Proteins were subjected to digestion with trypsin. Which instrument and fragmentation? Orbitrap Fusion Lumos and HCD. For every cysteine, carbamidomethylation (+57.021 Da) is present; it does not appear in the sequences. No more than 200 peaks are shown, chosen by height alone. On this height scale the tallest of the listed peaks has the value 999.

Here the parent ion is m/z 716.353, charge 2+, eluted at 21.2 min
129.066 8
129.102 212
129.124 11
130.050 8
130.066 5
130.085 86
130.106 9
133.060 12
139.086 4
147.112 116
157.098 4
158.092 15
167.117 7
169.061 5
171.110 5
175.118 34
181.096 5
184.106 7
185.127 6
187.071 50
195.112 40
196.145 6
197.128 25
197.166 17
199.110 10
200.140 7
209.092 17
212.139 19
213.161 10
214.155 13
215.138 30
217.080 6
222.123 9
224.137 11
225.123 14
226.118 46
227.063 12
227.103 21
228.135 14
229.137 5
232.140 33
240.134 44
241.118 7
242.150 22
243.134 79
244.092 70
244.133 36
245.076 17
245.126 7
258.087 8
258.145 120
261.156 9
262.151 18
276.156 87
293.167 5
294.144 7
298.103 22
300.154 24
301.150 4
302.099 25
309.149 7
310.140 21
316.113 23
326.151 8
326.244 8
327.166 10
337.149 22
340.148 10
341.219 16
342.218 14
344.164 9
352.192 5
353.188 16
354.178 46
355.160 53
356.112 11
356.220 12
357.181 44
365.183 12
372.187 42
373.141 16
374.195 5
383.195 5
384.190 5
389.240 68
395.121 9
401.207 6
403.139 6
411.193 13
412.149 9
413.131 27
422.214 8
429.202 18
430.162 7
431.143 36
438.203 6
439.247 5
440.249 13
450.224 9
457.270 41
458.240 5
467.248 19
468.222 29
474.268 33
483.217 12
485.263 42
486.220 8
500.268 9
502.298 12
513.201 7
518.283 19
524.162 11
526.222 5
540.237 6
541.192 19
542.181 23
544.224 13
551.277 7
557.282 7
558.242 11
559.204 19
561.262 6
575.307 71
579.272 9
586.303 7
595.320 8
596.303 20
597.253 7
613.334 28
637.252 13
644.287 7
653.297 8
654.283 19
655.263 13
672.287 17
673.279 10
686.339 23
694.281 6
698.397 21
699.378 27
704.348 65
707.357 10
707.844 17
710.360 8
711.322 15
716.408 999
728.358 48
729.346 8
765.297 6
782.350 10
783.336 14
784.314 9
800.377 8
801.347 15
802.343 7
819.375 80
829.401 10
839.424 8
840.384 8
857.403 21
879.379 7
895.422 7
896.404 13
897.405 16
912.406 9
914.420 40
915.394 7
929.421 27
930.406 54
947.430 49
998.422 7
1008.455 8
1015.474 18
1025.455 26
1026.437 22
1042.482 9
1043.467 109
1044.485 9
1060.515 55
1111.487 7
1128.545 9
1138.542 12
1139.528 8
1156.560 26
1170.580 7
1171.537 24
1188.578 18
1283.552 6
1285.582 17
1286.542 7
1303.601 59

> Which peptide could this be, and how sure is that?
KDQLQDEGELEK
Match confidence: very strong, 99%

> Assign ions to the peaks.
147.112 [y1], 276.156 [y2], 389.240 [y3], 518.283 [y4], 575.307 [y5], 704.348 [y6], 819.375 [y7], 947.430 [y8], 1060.515 [y9], 1188.578 [y10], 1303.601 [y11], 244.133 [b2], 372.187 [b3], 485.263 [b4], 613.334 [b5], 728.358 [b6], 857.403 [b7], 429.202 [b7^2], 914.420 [b8], 1043.467 [b9], 1156.560 [b10], 1285.582 [b11], 129.102 [y1-H2O], 130.085 [y1-NH3], 258.145 [y2-H2O], 500.268 [y4-H2O], 686.339 [y6-H2O], 344.164 [y6-NH3^2], 929.421 [y8-H2O], 930.406 [y8-NH3], 1170.580 [y10-H2O], 1171.537 [y10-NH3], 226.118 [b2-H2O], 227.103 [b2-NH3], 354.178 [b3-H2O], 355.160 [b3-NH3], 595.320 [b5-H2O], 596.303 [b5-NH3], 710.360 [b6-H2O], 711.322 [b6-NH3], 840.384 [b7-NH3], 896.404 [b8-H2O], 897.405 [b8-NH3], 1025.455 [b9-H2O], 1026.437 [b9-NH3], 1138.542 [b10-H2O], 1139.528 [b10-NH3], 1015.474 [a9], 707.357 [precursor-H2O^2], 707.844 [precursor-NH3^2], 169.061 [internal EG-H2O], 187.071 [internal EG], 214.155 [internal QL-CO], 215.138 [internal EL-CO], 225.123 [internal EL-H2O], 242.150 [internal QL], 243.134 [internal EL], 244.092 [internal DQ], 245.076 [internal DE], 298.103 [internal EGE-H2O], 300.154 [internal GEL], 302.099 [internal DEG], 316.113 [internal EGE], 357.181 [internal DQL], 431.143 [internal DEGE], 486.220 [internal LQDE]

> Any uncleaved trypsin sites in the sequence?
1 missed: after K1.

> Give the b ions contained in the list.
b2, b3, b4, b5, b6, b7, b8, b9, b10 and b11.